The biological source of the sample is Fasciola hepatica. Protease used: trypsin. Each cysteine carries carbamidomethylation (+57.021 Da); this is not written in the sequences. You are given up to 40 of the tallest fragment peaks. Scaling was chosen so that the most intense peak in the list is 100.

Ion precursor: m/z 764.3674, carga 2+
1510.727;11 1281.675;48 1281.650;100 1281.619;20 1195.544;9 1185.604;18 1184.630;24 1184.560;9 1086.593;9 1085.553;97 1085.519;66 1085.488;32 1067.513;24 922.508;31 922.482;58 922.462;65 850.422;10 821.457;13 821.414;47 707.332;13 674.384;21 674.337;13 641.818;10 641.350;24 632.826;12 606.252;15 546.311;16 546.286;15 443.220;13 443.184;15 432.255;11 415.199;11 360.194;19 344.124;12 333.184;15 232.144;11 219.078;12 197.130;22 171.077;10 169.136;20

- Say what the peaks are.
    232.144 y2
  333.184 y3
  432.255 y4
  821.414 y7
  922.482 y8
  1085.553 y9
  1281.650 y11
  344.124 b3
  606.252 b5
  1195.544 b10
  1067.513 y9-H2O
  632.826 y11-NH3++
  219.078 a2
  443.220 internal QNVT

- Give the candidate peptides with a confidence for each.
  1. DMPVYTFQNVTGR 0.99

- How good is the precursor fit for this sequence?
  The expected m/z is 764.3667, making the error +1.0 ppm.

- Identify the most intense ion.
  Ion: y11. m/z: 1281.650. Corresponds to the last 11 residues (PVYTFQNVTGR), charge 1+.

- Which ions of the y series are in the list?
  y2, y3, y4, y7, y8, y9 and y11.

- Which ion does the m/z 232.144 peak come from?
  The peak at m/z 232.144 comes from y2, that is, the last 2 residues (GR), charge 1+.